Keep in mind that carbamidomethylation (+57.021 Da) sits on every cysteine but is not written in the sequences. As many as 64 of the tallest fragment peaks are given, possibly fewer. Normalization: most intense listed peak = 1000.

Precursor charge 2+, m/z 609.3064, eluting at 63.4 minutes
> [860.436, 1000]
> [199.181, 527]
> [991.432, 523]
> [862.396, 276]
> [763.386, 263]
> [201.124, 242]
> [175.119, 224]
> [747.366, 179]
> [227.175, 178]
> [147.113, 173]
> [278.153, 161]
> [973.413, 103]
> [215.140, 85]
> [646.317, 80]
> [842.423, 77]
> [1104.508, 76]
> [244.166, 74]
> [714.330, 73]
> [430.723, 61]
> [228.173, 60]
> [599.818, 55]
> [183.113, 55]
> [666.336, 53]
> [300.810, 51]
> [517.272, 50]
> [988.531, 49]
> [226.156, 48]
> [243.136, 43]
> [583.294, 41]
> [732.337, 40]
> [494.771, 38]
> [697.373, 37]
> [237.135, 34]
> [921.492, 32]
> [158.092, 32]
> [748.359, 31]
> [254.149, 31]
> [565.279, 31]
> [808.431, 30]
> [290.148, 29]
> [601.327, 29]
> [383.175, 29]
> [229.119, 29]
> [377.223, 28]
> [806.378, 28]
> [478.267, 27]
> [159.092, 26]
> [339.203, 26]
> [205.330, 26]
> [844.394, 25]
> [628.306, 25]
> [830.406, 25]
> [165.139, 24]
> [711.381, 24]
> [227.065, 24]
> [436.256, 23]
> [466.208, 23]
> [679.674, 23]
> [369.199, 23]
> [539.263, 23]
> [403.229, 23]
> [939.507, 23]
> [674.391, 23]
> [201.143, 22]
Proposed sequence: LLEDTENLDR (confidence 99%)
Chemical formula: C50H84N14O21
Calculated mass: 1216.5935 Da
Share of listed intensity explained: 47%
Bonds covered: 9 of 9
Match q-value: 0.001
Neutral mass: 1216.598 Da
Order taken from the database: none
Explained peaks:
| m/z | ion |
|---|---|
| 199.18 | a2 |
| 991.43 | y8 |
| 862.40 | y7 |
| 201.12 | internal-LD-CO |
| 175.12 | y1 |
| 747.37 | y6 |
| 227.18 | b2 |
| 973.41 | y8-H2O |
| 215.14 | internal-LE-CO |
| 646.32 | y5 |
| 1104.51 | y9 |
| 517.27 | y4 |
| 243.14 | internal-LE |
| 158.09 | y1-NH3 |
| 290.15 | y2 |
| 229.12 | internal-LD |
| 844.39 | y7-H2O |
| 628.31 | y5-H2O |
| 403.23 | y3 |

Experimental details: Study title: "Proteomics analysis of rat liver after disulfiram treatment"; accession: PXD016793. Species of origin: Rattus norvegicus. Experimental condition: strain: Sprague-Dawley; material: liver; treatment: none (standard diet alone); dose: 0 mg/kg body weight; medium: standard diet; time: 12 weeks. The peptides result from digestion with trypsin. These are HCD spectra acquired on Q Exactive.